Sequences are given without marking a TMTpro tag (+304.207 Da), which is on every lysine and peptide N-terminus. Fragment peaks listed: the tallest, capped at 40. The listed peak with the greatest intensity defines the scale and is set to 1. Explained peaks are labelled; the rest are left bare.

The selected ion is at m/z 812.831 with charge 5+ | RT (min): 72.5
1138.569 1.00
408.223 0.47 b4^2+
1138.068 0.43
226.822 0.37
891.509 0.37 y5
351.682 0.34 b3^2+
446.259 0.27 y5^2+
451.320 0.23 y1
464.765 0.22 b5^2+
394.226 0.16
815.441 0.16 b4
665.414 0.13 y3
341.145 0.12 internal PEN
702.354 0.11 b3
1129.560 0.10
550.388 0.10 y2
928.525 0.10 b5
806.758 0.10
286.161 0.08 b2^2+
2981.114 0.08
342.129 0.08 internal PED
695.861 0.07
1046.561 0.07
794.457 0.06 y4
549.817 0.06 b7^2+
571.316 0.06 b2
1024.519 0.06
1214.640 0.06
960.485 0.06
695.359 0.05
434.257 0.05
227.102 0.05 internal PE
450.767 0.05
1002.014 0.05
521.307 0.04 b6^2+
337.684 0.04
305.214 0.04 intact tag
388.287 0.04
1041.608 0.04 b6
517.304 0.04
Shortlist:
1) HEMIIIGTTDTDFKESPENVTTTPEDVK (fairly high, 90%)
Modified residues: only the fixed ones; Formula: C159[13C]21H290N36[15N]6O60S; Cleavages seen: 11 of 27; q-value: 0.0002; Protein match: Glycerol-3-phosphate dehydrogenase (glpD, Q6MR87); Location: 288-315; Neutral mass: 4059.119 Da

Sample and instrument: The sample was sourced from Bdellovibrio bacteriovorus HD100. The sample: strain: HD100 and K-12 MG1655; material: cell pellet; genotype: wild type; medium: Ca/HEPES buffer. Cleavage enzyme: trypsin. Mass spectrometer used: Orbitrap Fusion Lumos.